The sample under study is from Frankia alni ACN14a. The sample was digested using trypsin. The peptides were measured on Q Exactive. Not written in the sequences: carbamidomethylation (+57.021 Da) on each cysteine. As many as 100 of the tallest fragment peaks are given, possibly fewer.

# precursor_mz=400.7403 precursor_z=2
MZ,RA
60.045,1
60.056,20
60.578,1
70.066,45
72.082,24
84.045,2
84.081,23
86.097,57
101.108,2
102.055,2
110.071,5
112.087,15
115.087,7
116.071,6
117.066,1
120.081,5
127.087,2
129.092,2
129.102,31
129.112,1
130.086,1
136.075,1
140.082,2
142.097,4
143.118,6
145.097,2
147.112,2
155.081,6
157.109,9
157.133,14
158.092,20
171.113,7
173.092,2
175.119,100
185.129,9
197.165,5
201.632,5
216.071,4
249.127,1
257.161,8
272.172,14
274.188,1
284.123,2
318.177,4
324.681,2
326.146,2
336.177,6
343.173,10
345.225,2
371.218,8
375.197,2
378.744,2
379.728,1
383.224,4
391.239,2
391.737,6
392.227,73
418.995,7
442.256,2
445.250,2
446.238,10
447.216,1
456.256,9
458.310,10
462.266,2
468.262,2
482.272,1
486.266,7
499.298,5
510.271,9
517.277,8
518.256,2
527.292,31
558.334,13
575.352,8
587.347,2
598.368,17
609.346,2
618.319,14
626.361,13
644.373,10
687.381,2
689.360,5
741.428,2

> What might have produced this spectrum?
RGEIAVR
Estimated confidence: 99%
Alternatives: none in contention

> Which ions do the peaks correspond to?
y1 175.119, y2 274.188, y3 345.225, y4 458.310, y5 587.347, y6 644.373, b3 343.173, b4 456.256, b5 527.292, b6 626.361, y1-H2O 157.109, y1-NH3 158.092, y2-NH3 257.161, b3-NH3 326.146, b5-NH3 510.271, a1 129.112, a5 499.298, a6 598.368, precursor-H2O 2+ 391.737, precursor-NH3 2+ 392.227, int(AV-CO) 143.118, int(AV) 171.113, immonium V 72.082, immonium E-H2O 84.045, immonium L/I 86.097, immonium E 102.055, immonium R-NH3 112.087
Further peaks fit a co-eluting peptide: IATAAAER (2+), giving b2 185.129, y3 375.197, y4 446.238, y5 517.277, y6 618.319, y7 689.360